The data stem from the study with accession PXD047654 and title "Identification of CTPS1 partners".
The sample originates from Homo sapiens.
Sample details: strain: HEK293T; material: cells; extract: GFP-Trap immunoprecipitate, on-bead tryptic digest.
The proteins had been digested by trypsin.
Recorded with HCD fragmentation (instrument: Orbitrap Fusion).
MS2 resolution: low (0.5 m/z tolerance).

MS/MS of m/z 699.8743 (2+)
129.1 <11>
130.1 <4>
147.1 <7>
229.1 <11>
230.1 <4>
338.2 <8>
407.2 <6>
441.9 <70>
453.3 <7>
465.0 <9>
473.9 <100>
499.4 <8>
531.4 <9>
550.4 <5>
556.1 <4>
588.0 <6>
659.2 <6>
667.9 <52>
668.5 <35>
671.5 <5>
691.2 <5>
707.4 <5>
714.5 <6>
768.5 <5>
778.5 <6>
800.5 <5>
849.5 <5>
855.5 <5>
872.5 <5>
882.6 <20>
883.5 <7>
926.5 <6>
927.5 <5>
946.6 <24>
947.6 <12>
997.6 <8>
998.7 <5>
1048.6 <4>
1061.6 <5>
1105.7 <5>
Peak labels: 147.1 -> y1+ +K, 707.4 -> y6+, 778.5 -> y7+ +A, 849.5 -> y8+ +A, 946.6 -> y9+ +P, 473.9 -> y9++, 1061.6 -> y10+ +D, 531.4 -> y10++, 588.0 -> y11++ +L, 338.2 -> b3+ +[Gln->pyro-Glu]-QIL, 453.3 -> b4+ +D, 550.4 -> b5+ +P, 947.6 -> b9+, 1048.6 -> b10+ +T, 1105.7 -> b11+ +G, 129.1 -> y1-H2O+, 465.0 -> y9-H2O++
Proposed peptide: [Gln->pyro-Glu]-QILDPAARVTGM[Oxidation]K
How sure: 0.99
Mass error: +0.3 ppm
Taxon: Homo sapiens
Precursor neutral mass: 1397.734 Da
Order not fixed by the main ion series: Q1-I2, R8-V9